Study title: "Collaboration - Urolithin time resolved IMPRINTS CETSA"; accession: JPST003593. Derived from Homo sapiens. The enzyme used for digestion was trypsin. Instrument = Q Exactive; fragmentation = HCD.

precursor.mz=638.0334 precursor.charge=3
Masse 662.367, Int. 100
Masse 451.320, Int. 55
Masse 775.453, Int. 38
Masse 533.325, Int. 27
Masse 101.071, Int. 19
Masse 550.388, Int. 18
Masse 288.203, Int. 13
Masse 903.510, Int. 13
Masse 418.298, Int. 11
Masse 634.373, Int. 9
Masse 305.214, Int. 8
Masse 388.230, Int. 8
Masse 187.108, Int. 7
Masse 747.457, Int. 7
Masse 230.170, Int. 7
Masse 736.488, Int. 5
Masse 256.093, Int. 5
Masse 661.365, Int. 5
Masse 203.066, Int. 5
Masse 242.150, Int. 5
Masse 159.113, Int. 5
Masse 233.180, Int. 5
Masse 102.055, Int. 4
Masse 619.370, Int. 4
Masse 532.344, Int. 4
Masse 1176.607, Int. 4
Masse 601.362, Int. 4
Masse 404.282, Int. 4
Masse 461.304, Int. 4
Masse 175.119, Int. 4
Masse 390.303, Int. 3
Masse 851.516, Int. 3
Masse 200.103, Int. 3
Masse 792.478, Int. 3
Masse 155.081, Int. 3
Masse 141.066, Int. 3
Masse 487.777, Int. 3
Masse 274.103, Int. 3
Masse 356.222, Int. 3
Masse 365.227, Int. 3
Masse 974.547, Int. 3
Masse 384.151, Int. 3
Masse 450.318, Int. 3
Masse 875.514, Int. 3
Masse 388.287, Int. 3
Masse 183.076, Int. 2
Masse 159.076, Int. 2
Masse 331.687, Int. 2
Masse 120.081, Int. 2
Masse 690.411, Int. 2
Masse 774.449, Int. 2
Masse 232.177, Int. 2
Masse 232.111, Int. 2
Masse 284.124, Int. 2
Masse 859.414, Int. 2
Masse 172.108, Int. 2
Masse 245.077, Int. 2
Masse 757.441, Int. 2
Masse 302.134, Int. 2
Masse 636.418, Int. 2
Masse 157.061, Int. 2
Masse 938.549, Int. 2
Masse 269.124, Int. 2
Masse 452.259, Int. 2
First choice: [TMTpro]-LDELQASDVSVK[TMTpro], 99%
PTMs: a TMTpro tag on the N-terminus and a TMTpro tag on K12 | Molecular formula: C71[13C]14H144N16[15N]4O28 | Precursor error: -1.4 ppm | Bond coverage: 10 of 11 | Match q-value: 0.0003 | Protein: Nucleoprotein TPR (TPR, P12270) | Measured neutral mass: 1911.078 Da
Peaks accounted for:
101.071 imm(Q)
102.055 imm(E)
141.066 AS-H2O internal
159.076 AS internal
159.113 VS-CO internal
172.108 QA-CO internal
187.108 VS internal
200.103 QA internal
203.066 SD internal
242.150 LQ internal
245.077 DE internal
256.093 ASD-H2O internal
274.103 ASD internal
284.124 SDV-H2O internal
302.134 SDV internal
305.214 whole tag
390.303 a1
418.298 b1
451.320 y1
533.325 b2
550.388 y2
634.373 a3
662.367 b3
736.488 y4
747.457 a4
757.441 b4-H2O
775.453 b4
851.516 y5
875.514 a5
903.510 b5
938.549 y6
974.547 b6
1176.607 b8